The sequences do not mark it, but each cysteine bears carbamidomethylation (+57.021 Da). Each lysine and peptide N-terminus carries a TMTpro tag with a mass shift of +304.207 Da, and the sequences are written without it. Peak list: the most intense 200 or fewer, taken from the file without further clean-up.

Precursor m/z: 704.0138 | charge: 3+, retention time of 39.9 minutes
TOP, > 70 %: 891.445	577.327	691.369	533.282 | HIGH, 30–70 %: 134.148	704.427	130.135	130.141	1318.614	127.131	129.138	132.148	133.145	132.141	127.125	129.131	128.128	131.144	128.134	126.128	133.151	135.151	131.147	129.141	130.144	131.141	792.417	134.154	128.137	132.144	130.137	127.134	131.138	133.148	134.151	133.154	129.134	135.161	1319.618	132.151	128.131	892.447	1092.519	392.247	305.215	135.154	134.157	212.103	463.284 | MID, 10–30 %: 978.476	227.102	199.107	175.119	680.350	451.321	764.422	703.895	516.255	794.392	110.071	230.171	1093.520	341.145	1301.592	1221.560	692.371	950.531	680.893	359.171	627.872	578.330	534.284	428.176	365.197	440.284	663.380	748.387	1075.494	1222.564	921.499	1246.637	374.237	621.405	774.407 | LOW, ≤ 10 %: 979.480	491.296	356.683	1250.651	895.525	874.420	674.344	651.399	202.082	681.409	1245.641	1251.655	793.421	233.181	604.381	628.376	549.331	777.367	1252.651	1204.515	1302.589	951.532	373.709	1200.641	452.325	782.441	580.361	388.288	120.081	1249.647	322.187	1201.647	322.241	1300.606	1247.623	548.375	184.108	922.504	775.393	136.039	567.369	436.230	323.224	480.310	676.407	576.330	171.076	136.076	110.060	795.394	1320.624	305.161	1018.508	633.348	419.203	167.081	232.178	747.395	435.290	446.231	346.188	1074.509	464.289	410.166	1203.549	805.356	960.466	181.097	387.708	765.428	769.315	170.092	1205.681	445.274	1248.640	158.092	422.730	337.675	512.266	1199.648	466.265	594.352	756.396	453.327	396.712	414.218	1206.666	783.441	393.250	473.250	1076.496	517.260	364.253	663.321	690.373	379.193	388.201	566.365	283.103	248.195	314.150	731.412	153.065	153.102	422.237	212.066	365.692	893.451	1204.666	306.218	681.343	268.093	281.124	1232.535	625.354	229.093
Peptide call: SANNTPENSPNFPNFR (confidence 99%)
Precursor error: -0.2 ppm; Matched intensity: 81%; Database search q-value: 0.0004; Protein match: Bromodomain adjacent to zinc finger domain protein 1A (BAZ1A, Q9NRL2); Residues whose order the peaks leave open: none
Assigned peaks: 175.119 y1, 322.187 y2, 436.230 y3, 533.282 y4, 680.350 y5, 794.392 y6, 891.445 y7, 446.231 y7++, 978.476 y8, 1092.519 y9, 1221.560 y10, 1318.614 y11, 392.247 b1, 463.284 b2, 577.327 b3, 691.369 b4, 792.417 b5, 1018.508 b7, 158.092 y1-NH3, 305.161 y2-NH3, 419.203 y3-NH3, 516.255 y4-NH3, 663.321 y5-NH3, 777.367 y6-NH3, 874.420 y7-NH3, 960.466 y8-H2O, 1074.509 y9-H2O, 1075.494 y9-NH3, 1203.549 y10-H2O, 1300.606 y11-H2O, 1301.592 y11-NH3, 445.274 b2-H2O, 674.344 b4-NH3, 774.407 b5-H2O, 775.393 b5-NH3, 364.253 a1, 435.290 a2, 549.331 a3, 764.422 a5, 181.097 int TP-H2O, 184.108 int PN-CO, 199.107 int TP, 202.082 int NS, 212.103 int PN, 227.102 int PE, 229.093 int NN, 341.145 int PEN, 359.171 int PNF, 428.176 int PENS, 120.081 Imm-F, 305.215 intact tag, 126.128 reporter, 127.125 reporter, 127.131 reporter, 127.134 reporter, 128.128 reporter, 128.131 reporter, 128.134 reporter, 128.137 reporter, 129.131 reporter, 129.134 reporter, 129.138 reporter, 129.141 reporter, 130.135 reporter, 130.137 reporter, 130.141 reporter, 130.144 reporter, 131.138 reporter, 131.141 reporter, 131.144 reporter, 131.147 reporter, 132.141 reporter, 132.144 reporter, 132.148 reporter, 132.151 reporter, 133.145 reporter, 133.148 reporter, 133.151 reporter, 133.154 reporter, 134.148 reporter, 134.151 reporter, 134.154 reporter, 134.157 reporter, 135.151 reporter, 135.154 reporter, 135.161 reporter, 306.218 intact tag M+1, 393.250 b1 M+1, 464.289 b2 M+1, 517.260 y4-NH3 M+1, 534.284 y4 M+1, 578.330 b3 M+1, 692.371 b4 M+1, 765.428 a5 M+1, 793.421 b5 M+1, 795.394 y6 M+1, 892.447 y7 M+1, 893.451 y7 M+2, 979.480 y8 M+1, 1076.496 y9-NH3 M+1, 1093.520 y9 M+1, 1222.564 y10 M+1, 1302.589 y11-NH3 M+1, 1319.618 y11 M+1, 1320.624 y11 M+2

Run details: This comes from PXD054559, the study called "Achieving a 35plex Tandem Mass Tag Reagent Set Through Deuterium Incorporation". The biological material was derived from Homo sapiens. Sample conditions: material: cells. Proteolysis: trypsin. Peptides were fragmented with HCD.